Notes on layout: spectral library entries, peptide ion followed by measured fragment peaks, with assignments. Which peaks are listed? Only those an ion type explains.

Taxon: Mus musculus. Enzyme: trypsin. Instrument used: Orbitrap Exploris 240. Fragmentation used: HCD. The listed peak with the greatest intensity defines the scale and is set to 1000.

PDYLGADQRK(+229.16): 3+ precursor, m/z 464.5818
{136.0737, 378} = Imm-Y
{185.0892, 480} = a2
{213.0837, 702} = b2
{230.1666, 433} = tag ion
{244.0890, 50} = internal DQ
{251.0989, 234} = internal DY-CO
{279.0933, 116} = internal DY
{322.2027, 64} = y3-NH3++
{330.7164, 1000} = y3++
{376.1446, 139} = b3
{376.2700, 324} = y1
{452.2572, 361} = y6++
{508.7983, 308} = y7++
{515.3425, 94} = y2-NH3
{590.3284, 516} = y8++
{643.3984, 105} = y3-NH3
{647.8410, 465} = y9++
{660.4247, 73} = y3
{758.4232, 89} = y4-NH3
{886.4793, 212} = y6-NH3
{903.5054, 116} = y6
Conf.: confident

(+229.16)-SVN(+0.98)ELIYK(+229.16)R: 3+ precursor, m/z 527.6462
{136.0738, 340} = Imm-Y
{175.1163, 468} = y1
{230.1665, 881} = tag ion
{317.1973, 244} = b1
{416.2640, 192} = b2
{461.3006, 335} = y5++
{515.3420, 153} = y2-NH3
{525.8211, 1000} = y6++
{531.2894, 943} = b3
{583.3339, 373} = y7++
{632.8671, 155} = y8++
{660.3300, 899} = b4
{678.4022, 476} = y3-NH3
{695.4278, 129} = y3
{745.4174, 120} = a5
{773.4111, 429} = b5
{791.4847, 144} = y4-NH3
{886.4916, 130} = b6
{1165.6573, 148} = y7
Conf.: confident

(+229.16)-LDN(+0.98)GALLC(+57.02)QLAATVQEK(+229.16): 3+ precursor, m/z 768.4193
{133.0411, 281} = Imm-C(cam)
{230.1663, 230} = tag ion
{274.1173, 46} = internal LC(+57.02)
{289.0920, 297} = internal C(+57.02)Q
{376.2697, 314} = y1
{402.1741, 99} = internal LC(+57.02)Q
{458.2739, 159} = b2
{505.3104, 282} = y2
{573.2990, 434} = b3
{615.3583, 57} = y3-H2O
{616.3395, 123} = y3-NH3
{630.3195, 78} = b4
{633.3669, 469} = y3
{673.3608, 71} = a5
{701.3546, 537} = b5
{732.4325, 201} = y4
{786.4427, 134} = a6
{814.4366, 1000} = b6
{833.4790, 233} = y5
{886.5059, 49} = y6-H2O
{899.5238, 61} = a7
{904.5146, 204} = y6
{927.5190, 664} = b7
{957.5421, 44} = y7-H2O
{975.5504, 163} = y7
{1059.5516, 39} = a8
{1087.5463, 147} = b8
{1215.6019, 132} = b9
Conf.: confident